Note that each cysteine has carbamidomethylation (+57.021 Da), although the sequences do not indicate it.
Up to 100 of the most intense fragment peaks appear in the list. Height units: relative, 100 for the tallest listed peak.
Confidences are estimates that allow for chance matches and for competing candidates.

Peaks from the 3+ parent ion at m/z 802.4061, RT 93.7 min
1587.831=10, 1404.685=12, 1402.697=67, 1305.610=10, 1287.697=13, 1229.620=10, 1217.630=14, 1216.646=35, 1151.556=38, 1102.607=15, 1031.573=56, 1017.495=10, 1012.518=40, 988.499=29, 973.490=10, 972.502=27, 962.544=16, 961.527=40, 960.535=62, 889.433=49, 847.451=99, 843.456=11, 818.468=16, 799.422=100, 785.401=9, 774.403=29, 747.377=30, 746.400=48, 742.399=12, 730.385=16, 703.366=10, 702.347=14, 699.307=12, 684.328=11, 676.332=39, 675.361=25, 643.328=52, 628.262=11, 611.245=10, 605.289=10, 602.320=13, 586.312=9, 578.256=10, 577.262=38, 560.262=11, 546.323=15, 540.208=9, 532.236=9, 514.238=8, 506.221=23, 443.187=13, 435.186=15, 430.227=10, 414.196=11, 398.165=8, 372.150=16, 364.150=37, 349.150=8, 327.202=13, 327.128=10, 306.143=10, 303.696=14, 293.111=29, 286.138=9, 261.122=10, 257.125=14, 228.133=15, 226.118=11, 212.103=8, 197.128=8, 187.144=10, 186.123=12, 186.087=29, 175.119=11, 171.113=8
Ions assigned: 847.451: y8; 960.535: y9; 1031.573: y10; 746.400: y7; 676.332: b7; 577.262: b6; 364.150: int. AYE; 1216.646: y12; 747.377: b8; 675.361: y6; 506.221: b5; 372.150: int. AAND; 1102.607: y11; 435.186: b4; 546.323: y5; 257.125: int. AAN; 1287.697: y13; 306.143: b3; 785.401: y16-H2O++
Candidates, best first: {"AAYEAAVAANDAANAALTAENTAIK": "very likely"}
Chemical formula: C102H165N29O38
Calculated mass: 2404.1870 Da
Precursor mass error: +3.9 ppm
Share of listed intensity explained: 37%
Cleavages seen: 15 of 24
Observed mass: 2404.196 Da
Probably co-isolated: VGVAINQGSFANAYNVGVGPQWR (3+), giving 175.119: y1; 327.202: b4; 586.312: y4; 643.328: y5; 742.399: y6; 799.422: y7; 1229.620: b13

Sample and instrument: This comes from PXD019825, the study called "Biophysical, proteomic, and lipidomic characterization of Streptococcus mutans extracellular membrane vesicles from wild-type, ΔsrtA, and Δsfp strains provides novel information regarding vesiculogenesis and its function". Species: Streptococcus mutans serotype C. Experimental condition: material: cytoplasmic membrane; medium: Terleckyj defined medium; genotype: srtA deletion. Proteins were cut into peptides with trypsin. Instrument: Q Exactive HF.